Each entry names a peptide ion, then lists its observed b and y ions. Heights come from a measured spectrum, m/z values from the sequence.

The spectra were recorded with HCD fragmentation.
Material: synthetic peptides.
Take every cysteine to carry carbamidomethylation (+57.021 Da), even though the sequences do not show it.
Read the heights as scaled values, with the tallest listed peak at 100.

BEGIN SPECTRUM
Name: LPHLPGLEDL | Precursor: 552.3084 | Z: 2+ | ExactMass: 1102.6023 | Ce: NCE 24
peak_mz	Int.	label
132.102	29.0	y1
211.144	1.0	b2
247.129	81.0	y2
348.203	9.0	b3
364.726	3.0	b7++
376.171	10.0	y3
429.248	16.0	b8++
461.287	39.0	b4
486.761	100.0	b9++
489.255	1.0	y4
495.766	6.0	y9++
546.277	1.0	y5
558.340	3.0	b5
615.361	8.0	b6
643.330	29.0	y6
728.445	26.0	b7
756.414	3.0	y7
857.488	55.0	b8
972.515	35.0	b9
990.525	4.0	y9
END SPECTRUM

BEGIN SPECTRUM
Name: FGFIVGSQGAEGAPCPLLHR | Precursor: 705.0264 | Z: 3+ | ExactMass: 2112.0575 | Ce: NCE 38
peak_mz	Int.	label
175.119	26.0	y1
205.097	26.0	b2
312.178	16.0	y2
352.166	38.0	b3
398.218	1.0	y6++
425.262	10.0	y3
446.745	8.0	y7++
465.250	4.0	b4
538.346	4.0	y4
635.399	55.0	y5
795.429	13.0	y6
892.482	100.0	y7
963.519	10.0	y8
1020.541	36.0	y9
1149.583	20.0	y10
1220.620	7.0	y11
1277.642	16.0	y12
END SPECTRUM

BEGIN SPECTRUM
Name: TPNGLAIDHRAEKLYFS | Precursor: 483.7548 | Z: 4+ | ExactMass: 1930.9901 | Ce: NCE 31
peak_mz	Int.	label
106.050	45.0	y1
199.108	21.0	b2
253.118	36.0	y2
313.151	5.0	b3
370.172	36.0	b4
384.205	13.0	y9+++
416.182	3.0	y3
422.547	6.0	y10+++
460.235	12.0	b9++
483.256	41.0	b5
483.921	14.0	y12+++
506.279	2.0	b14+++
507.274	21.0	y8++
521.616	6.0	y13+++
529.266	3.0	y4
538.286	5.0	b10++
540.623	7.0	y14+++
554.293	30.0	b6
560.634	4.0	b15+++
575.804	100.0	y9++
578.637	6.0	y15+++
610.988	24.0	y16+++
633.317	70.0	y10++
657.361	4.0	y5
667.377	2.0	b7
689.859	33.0	y11++
702.373	3.0	b13++
725.378	48.0	y12++
758.915	4.0	b14++
781.920	7.0	y13++
782.404	11.0	b8
810.431	17.0	y14++
867.452	11.0	y15++
END SPECTRUM

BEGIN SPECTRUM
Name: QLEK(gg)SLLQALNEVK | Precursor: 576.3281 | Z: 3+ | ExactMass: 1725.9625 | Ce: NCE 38
peak_mz	Int.	label
147.113	20.0	y1
242.150	22.0	b2
246.181	35.0	y2
371.193	9.0	b3
375.224	23.0	y3
401.227	3.0	y7++
489.267	47.0	y4
602.351	49.0	y5
613.330	3.0	b4
673.388	100.0	y6
700.362	2.0	b5
801.446	59.0	y7
813.446	4.0	b6
914.531	29.0	y8
1027.615	4.0	y9
1114.647	9.0	y10
END SPECTRUM

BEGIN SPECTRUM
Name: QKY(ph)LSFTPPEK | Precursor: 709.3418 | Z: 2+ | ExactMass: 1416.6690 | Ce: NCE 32
peak_mz	Int.	label
147.113	7.0	y1
276.155	3.0	y2
373.208	22.0	y3
470.261	100.0	y4
500.190	2.0	b3
571.309	12.0	y5
645.312	4.0	y10++
718.377	5.0	y6
805.409	15.0	y7
918.493	8.0	y8
948.423	1.0	b7
1161.523	10.0	y9
END SPECTRUM

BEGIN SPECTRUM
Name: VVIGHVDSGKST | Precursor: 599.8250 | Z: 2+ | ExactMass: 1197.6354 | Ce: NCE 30
peak_mz	Int.	label
120.066	13.0	y1
199.144	100.0	b2
207.098	33.0	y2
312.228	7.0	b3
335.193	8.0	y3
369.250	7.0	b4
392.214	5.0	y4
415.704	23.0	y8++
432.732	3.0	b9++
444.215	27.0	y9++
479.246	19.0	y5
496.780	26.0	b10++
500.757	84.0	y10++
506.309	24.0	b5
540.296	55.0	b11++
550.291	30.0	y11++
594.273	21.0	y6
605.377	20.0	b6
693.341	21.0	y7
720.404	27.0	b7
807.436	10.0	b8
830.400	17.0	y8
864.457	28.0	b9
887.422	55.0	y9
992.552	28.0	b10
1000.506	54.0	y10
END SPECTRUM